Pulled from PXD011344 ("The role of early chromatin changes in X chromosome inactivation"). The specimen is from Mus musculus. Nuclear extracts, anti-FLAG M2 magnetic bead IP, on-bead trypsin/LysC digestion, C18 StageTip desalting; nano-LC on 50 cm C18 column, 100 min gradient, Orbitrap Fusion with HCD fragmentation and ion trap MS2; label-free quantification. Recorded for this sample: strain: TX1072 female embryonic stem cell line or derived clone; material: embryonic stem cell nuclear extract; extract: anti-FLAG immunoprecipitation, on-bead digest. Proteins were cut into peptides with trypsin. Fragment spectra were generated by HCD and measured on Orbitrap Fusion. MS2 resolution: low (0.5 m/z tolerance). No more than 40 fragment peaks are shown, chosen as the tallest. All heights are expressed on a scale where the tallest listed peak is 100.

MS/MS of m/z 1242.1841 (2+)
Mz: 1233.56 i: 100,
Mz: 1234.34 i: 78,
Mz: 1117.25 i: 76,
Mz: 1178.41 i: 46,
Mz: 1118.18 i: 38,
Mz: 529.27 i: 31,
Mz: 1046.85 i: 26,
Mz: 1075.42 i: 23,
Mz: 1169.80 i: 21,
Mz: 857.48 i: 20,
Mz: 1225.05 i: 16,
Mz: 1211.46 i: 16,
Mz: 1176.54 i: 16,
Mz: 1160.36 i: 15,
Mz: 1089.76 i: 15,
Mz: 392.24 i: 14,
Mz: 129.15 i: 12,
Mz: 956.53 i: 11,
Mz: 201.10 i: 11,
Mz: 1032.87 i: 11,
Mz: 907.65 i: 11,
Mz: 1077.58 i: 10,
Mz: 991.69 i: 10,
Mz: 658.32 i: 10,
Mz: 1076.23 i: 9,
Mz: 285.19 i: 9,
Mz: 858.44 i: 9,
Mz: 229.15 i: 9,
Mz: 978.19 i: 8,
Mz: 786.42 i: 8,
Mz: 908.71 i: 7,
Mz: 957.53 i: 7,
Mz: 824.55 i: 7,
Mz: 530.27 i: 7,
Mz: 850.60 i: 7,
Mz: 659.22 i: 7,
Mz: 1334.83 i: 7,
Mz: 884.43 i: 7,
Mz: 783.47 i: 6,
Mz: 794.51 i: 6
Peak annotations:
ion	m/z
y4	392.24
y5	529.27
y6	658.32
y7	786.42
y8	857.48
y9	956.53
b2	285.19
b7	794.51
b8	907.65
b17^2+	978.19
b18^2+	1046.85
a1 or y1-H2O	129.15
parent-H2O^2+	1233.56
y5 isotope	530.27
y8 isotope	858.44
b8 isotope	908.71
y9 isotope	957.53
Putative IDs:
#1 RKPVLSLLSYEQLVAQEHGTSK 90%
Theoretical neutral mass: 2482.3544 Da; Precursor error: -0.3 ppm; Cleavages seen: 9 of 21